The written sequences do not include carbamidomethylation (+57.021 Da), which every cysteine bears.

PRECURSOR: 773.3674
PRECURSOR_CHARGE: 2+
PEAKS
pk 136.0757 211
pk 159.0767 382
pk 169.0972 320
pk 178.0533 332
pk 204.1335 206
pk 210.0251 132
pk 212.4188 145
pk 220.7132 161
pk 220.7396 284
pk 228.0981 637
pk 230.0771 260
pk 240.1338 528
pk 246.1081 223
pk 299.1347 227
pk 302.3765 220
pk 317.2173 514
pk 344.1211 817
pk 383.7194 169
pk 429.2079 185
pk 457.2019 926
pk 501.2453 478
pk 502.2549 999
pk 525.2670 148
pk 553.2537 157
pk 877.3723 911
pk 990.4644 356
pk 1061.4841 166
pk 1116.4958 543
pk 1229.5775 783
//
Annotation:
877.3723 y9
990.4644 y10 +L
1061.4841 y11 +A
1229.5775 y13 +PA
159.0767 b2 +SA
246.1081 b3 +S
228.0981 b3-H2O
299.1347 b4-H2O
240.1338 int(APA)
Peptide: SASAPAALGGSQDSGNR (prob. 90%)
Mods: none | Mass error: +1.5 ppm | Explained intensity: 37% | Bonds covered: 6 of 16 | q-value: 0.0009

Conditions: Protein digestion was performed with trypsin. Instrument = Orbitrap Fusion. The software merged each recognised isotope cluster into one peak at charge 1.